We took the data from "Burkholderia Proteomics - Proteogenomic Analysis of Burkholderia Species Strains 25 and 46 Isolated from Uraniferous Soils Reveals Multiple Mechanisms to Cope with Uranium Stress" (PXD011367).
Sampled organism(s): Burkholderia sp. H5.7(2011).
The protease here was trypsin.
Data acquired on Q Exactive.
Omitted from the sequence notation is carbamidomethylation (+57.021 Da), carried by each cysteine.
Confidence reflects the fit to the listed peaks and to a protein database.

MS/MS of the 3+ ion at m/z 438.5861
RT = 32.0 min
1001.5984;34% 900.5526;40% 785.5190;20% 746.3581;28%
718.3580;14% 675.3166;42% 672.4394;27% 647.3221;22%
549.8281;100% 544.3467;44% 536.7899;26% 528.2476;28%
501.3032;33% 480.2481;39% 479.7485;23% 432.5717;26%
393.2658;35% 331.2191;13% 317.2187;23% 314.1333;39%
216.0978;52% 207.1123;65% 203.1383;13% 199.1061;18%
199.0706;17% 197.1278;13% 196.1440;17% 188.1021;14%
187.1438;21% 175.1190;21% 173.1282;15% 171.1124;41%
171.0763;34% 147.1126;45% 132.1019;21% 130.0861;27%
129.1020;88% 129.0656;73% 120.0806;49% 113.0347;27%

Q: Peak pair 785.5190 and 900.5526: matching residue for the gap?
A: The observed gap, 115.0336, agrees with the residue mass of aspartate (D), 115.0269.

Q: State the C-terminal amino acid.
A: Lysine (K).

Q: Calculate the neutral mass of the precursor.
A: 1312.736 Da, obtained as 3 × (m/z − 1.00728).

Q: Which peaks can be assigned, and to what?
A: y1-H2O 129.1020; y1-NH3 130.0861; y1 147.1126; a2 188.1021; b2-NH3 199.0706; b2 216.0978; int(PTD) 314.1333; y3 317.2187; y7 2+ 393.2658; y9 2+ 501.3032; y5 544.3467; y10 2+ 549.8281; y6 672.4394; y7 785.5190; y8 900.5526; y9 1001.5984

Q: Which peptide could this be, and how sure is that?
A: TNPTDLKNIGLK
Estimated confidence: very high